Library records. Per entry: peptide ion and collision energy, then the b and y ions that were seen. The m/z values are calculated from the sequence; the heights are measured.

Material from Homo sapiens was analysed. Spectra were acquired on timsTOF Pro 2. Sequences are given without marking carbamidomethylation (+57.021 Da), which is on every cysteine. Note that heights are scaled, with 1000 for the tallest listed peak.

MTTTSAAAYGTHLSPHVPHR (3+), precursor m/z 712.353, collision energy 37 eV
- "409.2306","654" (y3)
- "415.2250","150" (y7++)
- "508.2990","492" (y4)
- "590.8203","550" (y10++)
- "619.3311","454" (y11++)
- "645.3580","573" (y5)
- "700.8627","477" (y12++)
- "742.4107","458" (y6)
- "771.8998","292" (y14++)
- "807.4184","242" (y15++)
- "829.4427","331" (y7)
- "850.9344","1000" (y16++)
- "901.4583","715" (y17++)
- "942.5268","208" (y8)
- "951.9821","562" (y18++)
- "1002.5059","115" (y19++)
- "1079.5857","185" (y9)
- "1237.6549","38" (y11)
- "1400.7181","223" (y12)

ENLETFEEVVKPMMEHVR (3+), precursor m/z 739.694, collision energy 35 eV
- "514.2625","606" (y8++)
- "677.8521","575" (y11++)
- "802.3698","444" (y6)
- "815.9077","556" (y13++)
- "866.4315","506" (y14++)
- "899.4226","1000" (y7)
- "930.9528","850" (y15++)
- "987.4948","612" (y16++)
- "1027.5176","594" (y8)
- "1044.5162","381" (y17++)
- "1225.6544","469" (y10)
- "1354.6970","288" (y11)

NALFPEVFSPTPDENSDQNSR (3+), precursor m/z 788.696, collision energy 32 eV
- "299.1714","862" (b3)
- "410.6808","431" (y7++)
- "446.2398","585" (b4)
- "475.2021","547" (y8++)
- "504.2525","801" (y4)
- "581.2420","685" (y10++)
- "619.2794","625" (y5)
- "631.7658","563" (y11++)
- "672.3351","265" (b6)
- "680.2922","536" (y12++)
- "706.3115","392" (y6)
- "723.8082","486" (y13++)
- "771.4036","912" (b7)
- "797.3424","437" (y14++)
- "820.3544","492" (y7)
- "949.3970","276" (y8)
- "959.9243","1000" (y17++)
- "1005.5040","315" (b9)
- "1033.4585","448" (y18++)
- "1064.4240","243" (y9)
- "1090.0005","625" (y19++)
- "1161.4767","497" (y10)
- "1203.6045","807" (b11)
- "1359.5771","403" (y12)
- "1446.6091","862" (y13)

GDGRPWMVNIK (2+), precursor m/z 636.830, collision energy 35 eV
- "669.3104","791" (b6)
- "790.4280","566" (y6)
- "800.3508","372" (b7)
- "887.4808","1000" (y7)
- "899.4193","892" (b8)
- "1013.4622","388" (b9)

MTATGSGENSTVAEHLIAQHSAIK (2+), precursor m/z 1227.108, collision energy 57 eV
- "405.1802","814" (b4)
- "418.2660","470" (y4)
- "555.3250","517" (y5)
- "683.3835","464" (y6)
- "754.4206","1000" (y7)
- "867.5047","384" (y8)
- "936.3727","537" (b10)
- "980.5887","523" (y9)
- "1037.4204","801" (b11)
- "1117.6477","457" (y10)
- "1207.5260","338" (b13)
- "1246.6903","305" (y11)
- "1317.7274","73" (y12)
- "1604.8755","404" (y15)

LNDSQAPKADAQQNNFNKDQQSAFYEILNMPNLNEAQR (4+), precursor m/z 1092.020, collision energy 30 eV
- "374.2146","1000" (y3)
- "471.2436","970" (y8++)
- "503.2572","601" (y4)
- "617.3002","399" (y5)
- "650.3273","566" (y11++)
- "844.4272","464" (y7)
- "941.4799","541" (y8)
- "1072.5204","523" (y9)
- "1186.5634","609" (y10)
- "1222.0653","318" (b22++)
- "1299.6473","271" (y11)
- "1412.6497","442" (b25++)